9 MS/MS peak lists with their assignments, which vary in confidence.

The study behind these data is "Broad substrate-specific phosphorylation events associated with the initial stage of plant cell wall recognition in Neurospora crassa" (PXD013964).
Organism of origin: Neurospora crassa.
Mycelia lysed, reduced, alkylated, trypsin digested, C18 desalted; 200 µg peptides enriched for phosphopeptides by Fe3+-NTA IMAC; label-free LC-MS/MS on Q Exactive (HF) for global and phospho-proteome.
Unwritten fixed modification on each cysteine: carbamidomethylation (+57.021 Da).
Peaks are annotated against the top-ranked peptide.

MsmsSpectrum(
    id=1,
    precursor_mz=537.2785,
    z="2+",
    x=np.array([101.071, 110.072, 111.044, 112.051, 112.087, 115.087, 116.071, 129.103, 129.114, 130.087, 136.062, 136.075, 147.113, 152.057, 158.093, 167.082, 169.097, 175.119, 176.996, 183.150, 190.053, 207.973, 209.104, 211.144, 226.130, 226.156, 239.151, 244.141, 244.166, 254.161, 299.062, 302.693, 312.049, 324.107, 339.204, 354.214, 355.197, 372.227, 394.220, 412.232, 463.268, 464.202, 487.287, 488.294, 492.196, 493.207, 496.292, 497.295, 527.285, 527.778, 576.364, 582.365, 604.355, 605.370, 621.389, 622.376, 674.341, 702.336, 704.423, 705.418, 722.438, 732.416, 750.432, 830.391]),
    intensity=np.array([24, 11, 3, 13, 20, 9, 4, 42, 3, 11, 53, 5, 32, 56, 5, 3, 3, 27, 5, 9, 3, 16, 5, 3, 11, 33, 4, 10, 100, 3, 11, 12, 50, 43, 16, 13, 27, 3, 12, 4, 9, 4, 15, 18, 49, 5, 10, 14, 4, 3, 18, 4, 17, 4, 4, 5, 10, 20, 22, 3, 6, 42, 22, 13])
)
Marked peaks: y1 at 147.113, y2 at 244.166, y3 at 372.227, y5 at 582.365, b2 at 324.107, b4 at 492.196, b6 at 702.336, b7 at 830.391, y1-H2O at 129.103, y1-NH3 at 130.087, y2-H2O at 226.156, y3-H2O at 354.214, y3-NH3 at 355.197, b2-H3PO4 at 226.130, b4-H3PO4 at 394.220, b6-H3PO4 at 604.355, b7-H3PO4 at 732.416, a1 at 129.114, a4 at 464.202, a6 at 674.341, precursor-H3PO4 2+ at 488.294, int(PA) at 169.097, int(PI-CO) at 183.150, int(PI) at 211.144, int(PIQ) at 339.204, Imm-Q at 101.071, Imm-R-NH3 at 112.087, b4 isotope at 493.207
Proposed sequence: RS[Phospho]PAPIQPK
Confidence in the match: 0.99

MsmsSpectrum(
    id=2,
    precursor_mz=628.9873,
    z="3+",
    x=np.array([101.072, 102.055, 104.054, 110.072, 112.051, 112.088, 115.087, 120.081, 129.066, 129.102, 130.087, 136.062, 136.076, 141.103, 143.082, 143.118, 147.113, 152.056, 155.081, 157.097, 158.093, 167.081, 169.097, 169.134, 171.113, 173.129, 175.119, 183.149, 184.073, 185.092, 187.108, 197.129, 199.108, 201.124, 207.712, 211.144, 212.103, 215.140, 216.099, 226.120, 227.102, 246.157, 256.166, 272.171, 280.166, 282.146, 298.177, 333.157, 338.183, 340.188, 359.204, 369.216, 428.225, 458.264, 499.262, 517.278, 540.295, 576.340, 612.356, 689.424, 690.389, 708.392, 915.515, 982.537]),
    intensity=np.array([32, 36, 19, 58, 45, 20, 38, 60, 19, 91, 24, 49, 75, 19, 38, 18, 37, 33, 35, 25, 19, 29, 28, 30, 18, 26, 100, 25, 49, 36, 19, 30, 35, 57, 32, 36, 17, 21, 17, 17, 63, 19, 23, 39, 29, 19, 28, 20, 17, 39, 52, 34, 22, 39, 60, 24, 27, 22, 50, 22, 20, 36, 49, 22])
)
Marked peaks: y1 at 175.119, y3 at 359.204, b2 at 185.092, b3 at 298.177, b4 at 369.216, b7 at 708.392, y1-NH3 at 158.093, y4-H3PO4 at 428.225, y5-H3PO4 at 499.262, y10-H3PO4 at 982.537, y11-H3PO4 2+ at 540.295, b2-H2O at 167.081, b3-H2O at 280.166, b7-H2O at 690.389, a2 at 157.097, int(PPS) at 282.146, int(PEL) at 340.188, Imm-E at 102.055, Imm-R-NH3 at 112.088
Proposed sequence: SPLAPELPPSSVIAS[Phospho]PSR
Confidence in the match: 0.98

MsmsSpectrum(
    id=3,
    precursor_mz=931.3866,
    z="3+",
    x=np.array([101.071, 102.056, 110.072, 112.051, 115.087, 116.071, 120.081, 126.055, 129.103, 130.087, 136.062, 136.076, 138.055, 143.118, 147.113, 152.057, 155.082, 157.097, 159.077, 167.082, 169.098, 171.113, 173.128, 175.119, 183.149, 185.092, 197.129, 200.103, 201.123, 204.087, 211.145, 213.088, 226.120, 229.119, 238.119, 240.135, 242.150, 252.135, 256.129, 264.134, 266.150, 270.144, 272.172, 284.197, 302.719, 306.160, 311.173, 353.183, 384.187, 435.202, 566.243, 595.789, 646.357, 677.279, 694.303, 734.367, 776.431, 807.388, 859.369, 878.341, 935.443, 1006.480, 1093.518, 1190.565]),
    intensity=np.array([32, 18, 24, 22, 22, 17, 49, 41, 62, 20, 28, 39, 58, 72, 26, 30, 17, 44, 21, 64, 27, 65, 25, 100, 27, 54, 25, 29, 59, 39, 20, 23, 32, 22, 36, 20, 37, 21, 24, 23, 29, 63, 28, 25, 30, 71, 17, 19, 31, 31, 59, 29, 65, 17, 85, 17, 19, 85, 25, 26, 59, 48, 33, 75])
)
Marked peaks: y1 at 175.119, y2 at 306.160, y3 at 435.202, y4 at 566.243, y5 at 694.303, y6 at 807.388, y7 at 935.443, y8 at 1006.480, y9 at 1093.518, y10 at 1190.565, y10 2+ at 595.789, b2 at 171.113, b3 at 284.197, y5-NH3 at 677.279, b9-H3PO4 at 776.431, a2 at 143.118, int(PSA-H2O) at 238.119, int(PAT-H2O) at 252.135, int(PSA) at 256.129, int(PPA) at 266.150, int(PAT) at 270.144, int(PSAQ) at 384.187, Imm-Q at 101.071, Imm-E at 102.056
Proposed sequence: GILSAS[Phospho]PPATTS[Phospho]DEDPSAQLQMEMR
Confidence in the match: 0.40
Competing matches: GILSAS[Phospho]PPATT[Phospho]SDEDPSAQLQMEMR (confidence 0.20); GILSAS[Phospho]PPAT[Phospho]TSDEDPSAQLQMEMR (confidence 0.20); GILS[Phospho]AS[Phospho]PPATTSDEDPSAQLQMEMR (confidence 0.05)
Same sequence; the site is what is uncertain.

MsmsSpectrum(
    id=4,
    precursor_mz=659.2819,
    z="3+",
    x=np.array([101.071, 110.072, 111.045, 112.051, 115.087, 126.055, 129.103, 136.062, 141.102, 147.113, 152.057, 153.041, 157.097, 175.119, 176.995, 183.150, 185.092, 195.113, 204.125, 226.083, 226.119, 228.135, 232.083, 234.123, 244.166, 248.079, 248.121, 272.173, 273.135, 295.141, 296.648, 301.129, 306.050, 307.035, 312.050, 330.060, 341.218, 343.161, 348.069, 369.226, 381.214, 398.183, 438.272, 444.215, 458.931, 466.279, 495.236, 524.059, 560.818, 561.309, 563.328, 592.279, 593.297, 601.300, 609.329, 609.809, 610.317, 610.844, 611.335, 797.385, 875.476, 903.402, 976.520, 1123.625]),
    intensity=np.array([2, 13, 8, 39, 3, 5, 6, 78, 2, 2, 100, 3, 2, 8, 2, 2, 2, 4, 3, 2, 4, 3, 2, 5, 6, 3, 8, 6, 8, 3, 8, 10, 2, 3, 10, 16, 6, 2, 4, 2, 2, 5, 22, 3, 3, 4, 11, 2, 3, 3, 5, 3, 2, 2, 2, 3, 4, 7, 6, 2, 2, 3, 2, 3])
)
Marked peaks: y1 at 147.113, y2 at 244.166, y3 at 341.218, y4 at 438.272, b2 at 301.129, b3 at 398.183, b4 at 495.236, b4 2+ at 248.121, b5 2+ at 296.648, y1-H2O at 129.103, y9-H3PO4 at 903.402, a2 at 273.135, Imm-Q at 101.071, Imm-H at 110.072
Proposed sequence: HYPPPPQSAGS[Phospho]SAT[Phospho]PPPK
Confidence in the match: 0.30
Competing matches: HYPPPPQS[Phospho]AGSSAT[Phospho]PPPK (confidence 0.25); HYPPPPQSAGSS[Phospho]AT[Phospho]PPPK (confidence 0.25); HYPPPPQSAGS[Phospho]S[Phospho]ATPPPK (confidence 0.05)
Same sequence; the site is what is uncertain.

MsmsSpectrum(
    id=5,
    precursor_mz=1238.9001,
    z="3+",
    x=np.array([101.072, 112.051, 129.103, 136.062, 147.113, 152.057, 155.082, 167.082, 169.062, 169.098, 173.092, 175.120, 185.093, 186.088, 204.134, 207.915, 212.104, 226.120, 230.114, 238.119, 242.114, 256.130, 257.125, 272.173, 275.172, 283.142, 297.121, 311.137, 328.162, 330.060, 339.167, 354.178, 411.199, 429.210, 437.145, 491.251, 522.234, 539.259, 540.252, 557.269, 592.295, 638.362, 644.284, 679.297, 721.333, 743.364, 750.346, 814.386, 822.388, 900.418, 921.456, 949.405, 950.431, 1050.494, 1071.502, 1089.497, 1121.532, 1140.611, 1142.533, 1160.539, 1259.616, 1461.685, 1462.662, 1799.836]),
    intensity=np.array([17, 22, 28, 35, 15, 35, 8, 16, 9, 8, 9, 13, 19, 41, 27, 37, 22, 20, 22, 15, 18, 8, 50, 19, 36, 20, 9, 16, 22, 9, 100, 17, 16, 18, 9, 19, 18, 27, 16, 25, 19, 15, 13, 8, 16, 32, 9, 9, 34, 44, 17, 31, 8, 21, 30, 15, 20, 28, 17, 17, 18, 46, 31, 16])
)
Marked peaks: none
Proposed sequence: unidentified

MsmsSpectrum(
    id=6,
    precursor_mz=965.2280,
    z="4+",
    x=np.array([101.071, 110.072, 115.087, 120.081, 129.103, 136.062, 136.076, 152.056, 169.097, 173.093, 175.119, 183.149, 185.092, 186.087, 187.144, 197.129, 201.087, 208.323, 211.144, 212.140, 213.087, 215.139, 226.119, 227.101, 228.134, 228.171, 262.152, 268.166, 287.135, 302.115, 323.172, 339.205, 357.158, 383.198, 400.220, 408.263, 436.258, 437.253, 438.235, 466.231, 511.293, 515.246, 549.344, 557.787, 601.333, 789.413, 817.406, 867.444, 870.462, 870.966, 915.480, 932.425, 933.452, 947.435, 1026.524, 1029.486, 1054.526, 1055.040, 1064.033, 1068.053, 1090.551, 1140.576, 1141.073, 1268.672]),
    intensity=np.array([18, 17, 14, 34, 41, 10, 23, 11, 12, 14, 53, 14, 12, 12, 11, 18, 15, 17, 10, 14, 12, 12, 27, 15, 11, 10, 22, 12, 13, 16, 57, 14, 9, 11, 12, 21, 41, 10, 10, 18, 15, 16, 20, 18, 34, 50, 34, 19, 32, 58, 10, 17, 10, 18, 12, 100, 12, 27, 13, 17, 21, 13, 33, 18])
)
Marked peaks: none
Proposed sequence: none found

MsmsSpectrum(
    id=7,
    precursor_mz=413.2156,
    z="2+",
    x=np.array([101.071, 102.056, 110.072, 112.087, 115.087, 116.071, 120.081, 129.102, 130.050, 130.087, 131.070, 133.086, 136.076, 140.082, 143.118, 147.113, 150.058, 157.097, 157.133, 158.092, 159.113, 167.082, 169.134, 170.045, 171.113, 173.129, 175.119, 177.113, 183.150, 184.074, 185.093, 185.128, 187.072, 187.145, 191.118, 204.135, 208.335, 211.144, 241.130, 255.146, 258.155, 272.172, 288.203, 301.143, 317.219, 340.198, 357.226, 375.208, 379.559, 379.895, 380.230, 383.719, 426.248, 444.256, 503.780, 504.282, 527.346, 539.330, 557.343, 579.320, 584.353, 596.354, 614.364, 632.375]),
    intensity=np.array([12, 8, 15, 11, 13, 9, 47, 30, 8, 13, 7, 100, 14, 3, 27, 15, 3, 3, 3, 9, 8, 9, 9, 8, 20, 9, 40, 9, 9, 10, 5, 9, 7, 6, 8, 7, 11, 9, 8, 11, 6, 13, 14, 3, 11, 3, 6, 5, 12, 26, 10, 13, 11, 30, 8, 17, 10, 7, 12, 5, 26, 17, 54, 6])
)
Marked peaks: y1 at 175.119, y2 at 288.203, b2 at 171.113, y1-NH3 at 158.092, y3-H3PO4 at 357.226, y4-H3PO4 at 444.256, y5-H3PO4 at 557.343, y6-H3PO4 at 614.364, a2 at 143.118, Imm-R-NH3 at 112.087
Proposed sequence: LGLSS[Phospho]LR
Confidence in the match: 0.85
Competing matches: LGLS[Phospho]SLR (confidence 0.15)
Same sequence; the site is what is uncertain.

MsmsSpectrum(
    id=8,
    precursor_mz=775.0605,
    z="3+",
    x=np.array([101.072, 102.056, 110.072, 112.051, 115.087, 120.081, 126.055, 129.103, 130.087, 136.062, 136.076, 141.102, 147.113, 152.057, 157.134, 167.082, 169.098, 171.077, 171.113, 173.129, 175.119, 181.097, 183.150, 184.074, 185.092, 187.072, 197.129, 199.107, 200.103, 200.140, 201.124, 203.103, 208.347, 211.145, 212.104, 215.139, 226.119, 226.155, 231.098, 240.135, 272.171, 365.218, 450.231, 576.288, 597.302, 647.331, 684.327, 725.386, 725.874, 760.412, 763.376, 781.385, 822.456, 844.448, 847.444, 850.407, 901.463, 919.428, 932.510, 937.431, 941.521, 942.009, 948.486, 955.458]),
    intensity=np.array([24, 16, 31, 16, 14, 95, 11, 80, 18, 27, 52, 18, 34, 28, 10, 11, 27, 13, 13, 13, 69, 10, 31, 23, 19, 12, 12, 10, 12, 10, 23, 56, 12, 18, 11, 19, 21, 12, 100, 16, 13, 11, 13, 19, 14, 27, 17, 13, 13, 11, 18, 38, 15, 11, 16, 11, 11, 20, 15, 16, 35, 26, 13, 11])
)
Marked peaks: y1 at 175.119, y4 at 450.231, y5 at 597.302, y6 at 684.327, y7 at 781.385, b2 at 231.098, y7-H2O at 763.376, y8-H3PO4 at 850.407, y9-H3PO4 at 937.431, y18-H3PO4 2+ at 941.521, a2 at 203.103, Imm-E at 102.056, Imm-F at 120.081, y18-H3PO4 2+ isotope at 942.009
Proposed sequence: TELPPRLPLSALSS[Phospho]PSFTSSR
Confidence in the match: 0.50
Competing matches: TELPPRLPLS[Phospho]ALSSPSFTSSR (confidence 0.40); TELPPRLPLSALS[Phospho]SPSFTSSR (confidence 0.05)
Same sequence; the site is what is uncertain.

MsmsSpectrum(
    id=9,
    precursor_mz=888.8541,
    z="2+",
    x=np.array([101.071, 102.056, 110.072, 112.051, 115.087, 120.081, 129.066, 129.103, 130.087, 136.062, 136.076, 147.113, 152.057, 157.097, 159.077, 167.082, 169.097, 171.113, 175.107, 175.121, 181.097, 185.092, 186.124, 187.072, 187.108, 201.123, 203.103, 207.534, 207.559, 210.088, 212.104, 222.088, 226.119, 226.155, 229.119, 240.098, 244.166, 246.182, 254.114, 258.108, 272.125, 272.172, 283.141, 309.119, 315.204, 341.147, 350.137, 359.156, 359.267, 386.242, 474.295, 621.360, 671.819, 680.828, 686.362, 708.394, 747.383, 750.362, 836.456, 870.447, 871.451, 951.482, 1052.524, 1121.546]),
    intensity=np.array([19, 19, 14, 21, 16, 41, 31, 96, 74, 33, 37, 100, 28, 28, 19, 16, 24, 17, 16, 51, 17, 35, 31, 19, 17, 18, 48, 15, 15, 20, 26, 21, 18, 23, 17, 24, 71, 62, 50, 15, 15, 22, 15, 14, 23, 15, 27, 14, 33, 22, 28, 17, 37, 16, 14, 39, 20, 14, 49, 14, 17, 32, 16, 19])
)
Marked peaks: y1 at 147.113, y2 at 246.182, y3 at 359.267, y4 at 474.295, y5 at 621.360, y6 at 708.394, y8 at 836.456, y9 at 951.482, y10 at 1052.524, b2 at 203.103, y1-H2O at 129.103, y1-NH3 at 130.087, y11-H3PO4 at 1121.546, b2-H2O at 185.092, b3-H3PO4 at 272.125, b4-H3PO4 at 359.156, a2 at 175.107, int(SFD) at 350.137, Imm-F at 120.081
Proposed sequence: TTS[Phospho]STS[Phospho]TDGASFDIVK
Confidence in the match: 0.45
Competing matches: TTSS[Phospho]TS[Phospho]TDGASFDIVK (confidence 0.25); TTSST[Phospho]S[Phospho]TDGASFDIVK (confidence 0.05); TTS[Phospho]ST[Phospho]STDGASFDIVK (confidence 0.05)
Same sequence; the site is what is uncertain.